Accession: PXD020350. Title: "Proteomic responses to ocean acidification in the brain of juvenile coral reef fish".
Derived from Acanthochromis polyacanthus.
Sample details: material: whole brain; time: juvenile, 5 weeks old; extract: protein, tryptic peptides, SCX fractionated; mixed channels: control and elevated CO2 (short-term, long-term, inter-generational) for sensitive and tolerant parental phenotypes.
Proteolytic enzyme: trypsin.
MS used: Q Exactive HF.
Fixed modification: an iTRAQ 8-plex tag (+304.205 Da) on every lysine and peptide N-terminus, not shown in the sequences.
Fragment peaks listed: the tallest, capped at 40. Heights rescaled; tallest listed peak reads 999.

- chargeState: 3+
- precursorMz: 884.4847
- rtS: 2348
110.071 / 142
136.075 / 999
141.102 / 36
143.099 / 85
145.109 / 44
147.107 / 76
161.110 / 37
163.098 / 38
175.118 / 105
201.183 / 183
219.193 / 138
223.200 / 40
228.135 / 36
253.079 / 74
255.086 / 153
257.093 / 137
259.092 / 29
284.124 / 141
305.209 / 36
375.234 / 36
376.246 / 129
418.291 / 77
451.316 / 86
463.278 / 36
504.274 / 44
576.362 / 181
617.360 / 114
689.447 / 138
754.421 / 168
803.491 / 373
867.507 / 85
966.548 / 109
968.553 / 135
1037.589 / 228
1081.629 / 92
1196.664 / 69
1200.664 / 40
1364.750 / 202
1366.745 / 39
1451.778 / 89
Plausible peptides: {"ASLLNYAYSPADLTLHLESLR": "secure, 99%"}
Molecular formula: C113[13C]7H191N30[15N]O36
Theoretical neutral mass: 2650.4273 Da
Error: +1.9 ppm
Matched intensity: 75%
Neutral mass: 2650.432 Da
Order not shown by the fragments: P10-A11, S19-L20
Annotated peaks: 110.071 = imm H, 136.075 = imm Y, 175.118 = y_1, 228.135 = internal LN, 284.124 = internal PAD, 305.209 = cleaved tag, 375.234 = y_3, 376.246 = b_1, 463.278 = b_2, 504.274 = y_4, 576.362 = b_3, 617.360 = y_5, 689.447 = b_4, 754.421 = y_6, 803.491 = b_5, 867.507 = y_7, 966.548 = b_6, 968.553 = y_8, 1037.589 = b_7, 1081.629 = y_9, 1196.664 = y_10, 1200.664 = b_8, 1364.750 = y_12, 1366.745 = b_10-H2O, 1451.778 = y_13